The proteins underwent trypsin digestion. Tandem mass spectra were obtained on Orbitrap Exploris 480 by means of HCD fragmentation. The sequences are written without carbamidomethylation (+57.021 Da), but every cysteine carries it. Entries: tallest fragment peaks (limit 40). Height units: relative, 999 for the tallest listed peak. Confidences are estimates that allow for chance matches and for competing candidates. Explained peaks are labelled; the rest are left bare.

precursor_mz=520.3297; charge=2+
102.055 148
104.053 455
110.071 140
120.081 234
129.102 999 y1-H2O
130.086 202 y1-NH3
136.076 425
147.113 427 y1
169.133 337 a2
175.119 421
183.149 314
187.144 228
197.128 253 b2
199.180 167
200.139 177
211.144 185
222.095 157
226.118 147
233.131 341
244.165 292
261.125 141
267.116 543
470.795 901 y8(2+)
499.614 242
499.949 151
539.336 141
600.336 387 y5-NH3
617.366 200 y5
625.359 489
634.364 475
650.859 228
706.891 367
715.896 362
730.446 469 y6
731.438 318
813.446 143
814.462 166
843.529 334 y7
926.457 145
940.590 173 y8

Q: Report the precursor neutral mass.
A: That works out to 1038.645 Da: (m/z − 1.00728) × 2.

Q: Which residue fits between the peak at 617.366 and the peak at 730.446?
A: The observed gap, 113.080, agrees with the residue mass of leucine or isoleucine (L/I), 113.084.

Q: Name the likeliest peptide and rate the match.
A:
1) VPIINDKIK 0.99

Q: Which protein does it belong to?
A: Long-chain-fatty-acid--CoA ligase (BT_1226, Q8A8E1, Bacteroides thetaiotaomicron), residues 298 to 306 (other genes whose proteins hold it: 6).